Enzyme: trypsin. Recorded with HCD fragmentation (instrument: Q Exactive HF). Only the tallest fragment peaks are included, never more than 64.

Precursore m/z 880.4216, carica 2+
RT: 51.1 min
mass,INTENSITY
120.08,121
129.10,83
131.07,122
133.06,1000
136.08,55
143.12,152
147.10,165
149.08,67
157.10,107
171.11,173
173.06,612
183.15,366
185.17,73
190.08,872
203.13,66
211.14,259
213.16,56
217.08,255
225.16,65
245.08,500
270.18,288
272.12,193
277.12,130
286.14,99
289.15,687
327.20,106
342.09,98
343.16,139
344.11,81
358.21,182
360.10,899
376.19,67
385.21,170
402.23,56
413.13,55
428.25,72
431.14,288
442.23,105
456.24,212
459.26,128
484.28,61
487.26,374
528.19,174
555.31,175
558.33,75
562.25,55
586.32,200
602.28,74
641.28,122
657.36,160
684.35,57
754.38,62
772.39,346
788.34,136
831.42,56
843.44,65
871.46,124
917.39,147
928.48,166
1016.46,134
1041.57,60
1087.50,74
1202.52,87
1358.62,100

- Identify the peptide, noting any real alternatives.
  DEDAPIFEVADVGIVGN
Match confidence: 0.99

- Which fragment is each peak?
  imm F at 120.08 | int(VG-CO) at 129.10 | y1 at 133.06 | int(VA-CO) at 143.12 | int(VG) at 157.10 | int(VA) at 171.11 | y2-NH3 at 173.06 | int(PI-CO) at 183.15 | int(IV-CO) at 185.17 | y2 at 190.08 | int(PI) at 211.14 | int(IV) at 213.16 | a2 at 217.08 | b2 at 245.08 | int(VGI) at 270.18 | y3-NH3 at 272.12 | int(FE) at 277.12 | int(VAD) at 286.14 | y3 at 289.15 | int(GIVG) at 327.20 | b3-H2O at 342.09 | int(ADVG) at 343.16 | int(PIF) at 358.21 | b3 at 360.10 | int(FEV) at 376.19 | y4-NH3 at 385.21 | y4 at 402.23 | b4-H2O at 413.13 | b4 at 431.14 | y5-NH3 at 442.23 | y5 at 459.26 | int(PIFE) at 487.26 | b5 at 528.19 | y6 at 558.33 | int(PIFEV) at 586.32 | b6 at 641.28 | int(PIFEVA) at 657.36 | b7 at 788.34 | b8 at 917.39 | b9 at 1016.46 | b10 at 1087.50 | b11 at 1202.52 | b13 at 1358.62

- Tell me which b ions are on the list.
  b2, b3, b4, b5, b6, b7, b8, b9, b10, b11 and b13.